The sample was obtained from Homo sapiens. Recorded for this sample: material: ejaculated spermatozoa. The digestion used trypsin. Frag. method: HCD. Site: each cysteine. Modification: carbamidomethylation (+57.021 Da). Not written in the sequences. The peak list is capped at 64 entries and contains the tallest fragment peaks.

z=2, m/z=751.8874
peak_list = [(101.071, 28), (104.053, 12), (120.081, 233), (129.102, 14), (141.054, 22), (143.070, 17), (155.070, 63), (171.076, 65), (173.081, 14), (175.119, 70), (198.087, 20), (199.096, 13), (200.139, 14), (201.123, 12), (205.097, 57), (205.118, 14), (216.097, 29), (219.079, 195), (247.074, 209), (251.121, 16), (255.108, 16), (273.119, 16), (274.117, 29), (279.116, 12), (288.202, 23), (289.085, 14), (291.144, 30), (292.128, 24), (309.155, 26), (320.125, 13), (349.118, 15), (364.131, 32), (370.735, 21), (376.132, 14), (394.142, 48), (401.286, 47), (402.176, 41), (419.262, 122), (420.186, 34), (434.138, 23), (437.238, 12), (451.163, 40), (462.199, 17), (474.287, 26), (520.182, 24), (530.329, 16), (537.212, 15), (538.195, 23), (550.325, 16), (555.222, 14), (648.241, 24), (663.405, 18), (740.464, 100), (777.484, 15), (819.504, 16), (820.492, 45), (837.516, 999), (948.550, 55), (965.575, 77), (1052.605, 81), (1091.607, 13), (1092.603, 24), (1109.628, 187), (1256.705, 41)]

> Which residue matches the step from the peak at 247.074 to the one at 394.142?
The peaks are 147.068 apart, matching phenylalanine (F) with residue mass 147.068.

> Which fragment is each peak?
- y7, 837.52
- immonium F, 120.08
- b2, 247.07
- a2, 219.08
- y10, 1109.63
- y7^2+, 419.26
- y6, 740.46
- y9, 1052.61
- y8, 965.58
- y1, 175.12
- int. FG, 205.10
- y8-17, 948.55
- b3, 394.14
- y3, 401.29
- y7-17, 820.49
- y11, 1256.71
- b4, 451.16
- int. FGSQ, 420.19
- int. SQ, 216.10
- int. FGS-18, 274.12
- immonium Q, 101.07
- y8-18^2+, 474.29
- int. FGS, 292.13
- y10-17, 1092.60
- b5-18, 520.18
- b6-18, 648.24
- b5, 538.20
- y2, 288.20
- y6^2+, 370.74
- int. SQ-18, 198.09
- int. PPLELI, 663.41
- y7-18, 819.50
- int. MF-28, 251.12
- y4, 530.33
- int. PPLEL, 550.33
- int. GSQ-18, 255.11
- int. GSQ, 273.12
- b3-18, 376.13
- immonium M, 104.05
- int. PPLE, 437.24
- int. MF, 279.12

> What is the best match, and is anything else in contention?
{"DMFGSQPPLELIR": "99%"}

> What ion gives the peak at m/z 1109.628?
m/z 1109.628, ion y10, the last 10 residues (GSQPPLELIR), charge 1+.

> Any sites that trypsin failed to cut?
It has none.

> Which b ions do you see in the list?
b2, b3, b4 and b5.

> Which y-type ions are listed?
y1, y2, y3, y4, y6, y7, y8, y9, y10 and y11.